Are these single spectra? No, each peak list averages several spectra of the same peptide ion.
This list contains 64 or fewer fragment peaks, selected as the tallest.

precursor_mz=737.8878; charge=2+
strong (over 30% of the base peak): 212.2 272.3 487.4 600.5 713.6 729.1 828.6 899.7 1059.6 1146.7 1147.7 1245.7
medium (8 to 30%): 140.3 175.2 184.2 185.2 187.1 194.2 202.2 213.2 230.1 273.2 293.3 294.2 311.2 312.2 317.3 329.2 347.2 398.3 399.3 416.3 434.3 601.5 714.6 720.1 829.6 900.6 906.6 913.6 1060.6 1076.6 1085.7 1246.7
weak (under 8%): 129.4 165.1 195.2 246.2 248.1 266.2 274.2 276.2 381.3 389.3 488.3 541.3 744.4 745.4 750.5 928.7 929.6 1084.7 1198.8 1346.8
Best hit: QTVSC[Carbamidomethyl]ADILAVAAR
ID confidence: 99%
Could also be: -
Modifications: carbamidomethylation on C5; Chemical formula: C61H107N19O21S; Monoisotopic mass: 1473.7610 Da
Ions assigned:
175.2: y1
246.2: y2
317.3: y3
487.4: y5
600.5: y6
713.6: y7
828.6: y8
899.7: y9
1059.6: y10
1146.7: y11
1245.7: y12
1346.8: y13
230.1: b2
329.2: b3
212.2: b2-18
311.2: b3-18
744.4: b7-18
745.4: b7-17
202.2: a2
398.3: b4-18 or y4-18
399.3: b4-17 or y4-17
416.3: b4 or y4
729.1: p-18^2
488.3: y5 M+1
601.5: y6 M+1
714.6: y7 M+1
829.6: y8 M+1
900.6: y9 M+1
1060.6: y10 M+1
1147.7: y11 M+1
1246.7: y12 M+1

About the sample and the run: The sample was obtained from Zea mays. Fragmentation method: HCD. Fragment tolerance: 0.5 m/z.